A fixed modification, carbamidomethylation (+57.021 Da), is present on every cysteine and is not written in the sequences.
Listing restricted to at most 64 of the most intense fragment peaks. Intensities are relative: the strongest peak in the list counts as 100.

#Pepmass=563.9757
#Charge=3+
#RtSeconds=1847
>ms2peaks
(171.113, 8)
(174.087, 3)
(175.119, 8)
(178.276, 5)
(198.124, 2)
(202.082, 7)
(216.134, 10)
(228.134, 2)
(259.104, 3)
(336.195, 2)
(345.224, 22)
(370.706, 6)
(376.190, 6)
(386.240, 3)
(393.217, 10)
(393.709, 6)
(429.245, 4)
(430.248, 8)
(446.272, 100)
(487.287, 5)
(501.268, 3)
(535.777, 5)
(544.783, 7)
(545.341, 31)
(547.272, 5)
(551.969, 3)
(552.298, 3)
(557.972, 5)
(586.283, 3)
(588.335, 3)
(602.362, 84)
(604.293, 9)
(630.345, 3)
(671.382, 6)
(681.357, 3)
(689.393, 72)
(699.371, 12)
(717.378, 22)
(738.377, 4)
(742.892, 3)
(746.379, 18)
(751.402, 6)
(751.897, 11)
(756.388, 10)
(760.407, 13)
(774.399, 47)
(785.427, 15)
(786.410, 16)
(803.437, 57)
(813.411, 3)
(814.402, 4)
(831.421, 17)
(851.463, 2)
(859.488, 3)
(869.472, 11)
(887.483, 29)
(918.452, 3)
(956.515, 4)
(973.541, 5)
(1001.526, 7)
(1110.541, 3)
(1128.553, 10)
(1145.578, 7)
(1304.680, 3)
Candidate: GISKTTEGLNSGVTGLR
Assignment confidence: very high
Competing matches: -
Elemental formula: C70H124N22O26
Precursor mass error: -0.3 ppm
Share of listed intensity explained: 86%
Bonds covered: 13 of 16
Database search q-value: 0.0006
Source protein: DNA replication licensing factor MCM6 (MCM6, P53091)
Location: 425-441
Protein's organism: Saccharomyces cerevisiae
Observed mass: 1688.905 Da
Marked peaks: 171.11 -> b2 | 174.09 -> int NS-CO | 175.12 -> y1 | 198.12 -> int SK-H2O | 202.08 -> int NS | 216.13 -> int SK | 228.13 -> int LN | 259.10 -> int NSG | 336.20 -> y7-H2O²⁺ | 345.22 -> y3 | 386.24 -> b4 | 393.22 -> y8-H2O²⁺ | 393.71 -> y8-NH3²⁺ | 429.25 -> y4-NH3 | 446.27 -> y4 | 487.29 -> b5 | 501.27 -> b10²⁺ | 535.78 -> b11-H2O²⁺ | 544.78 -> b11²⁺ | 545.34 -> y5 | 557.97 -> p-H2O³⁺ | 588.34 -> b6 | 602.36 -> y6 | 671.38 -> y7-H2O | 689.39 -> y7 | 699.37 -> b7-H2O | 717.38 -> b7 | 751.40 -> y15-H2O²⁺ | 751.90 -> y15-NH3²⁺ | 756.39 -> b8-H2O | 760.41 -> y15²⁺ | 774.40 -> b8 | 785.43 -> y8-H2O | 786.41 -> y8-NH3 | 803.44 -> y8 | 859.49 -> a9 | 869.47 -> b9-H2O | 887.48 -> b9 | 956.52 -> y10-NH3 | 973.54 -> y10 | 1001.53 -> b10 | 1128.55 -> b12-NH3 | 1145.58 -> b12 | 1304.68 -> y13

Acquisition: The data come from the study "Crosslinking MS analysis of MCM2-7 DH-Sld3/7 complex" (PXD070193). Source species: Saccharomyces cerevisiae. Crosslinking mass spectrometry was used to check the 3D organisation of the phosphorylated MCM2-7 double hexamer bound to Sld3-Sld7, especially the flexible Sld3/7 regions, in support of cryo-EM models. A single BS3-crosslinked preparation was digested and fractionated by size exclusion chromatography, and each fraction was analysed by LC-MS/MS, with some fractions injected twice. Recorded for this sample: run type: fraction series; material: purified MCM2-7 double hexamer-Sld3/Sld7 protein complex; treatment: BS3 crosslinking; dose: 5 mM BS3; extract: tryptic peptides, size exclusion enriched crosslinked peptides; fraction: SEC fraction 10. Proteins were subjected to digestion with trypsin. Instrument of acquisition: Orbitrap Fusion Lumos.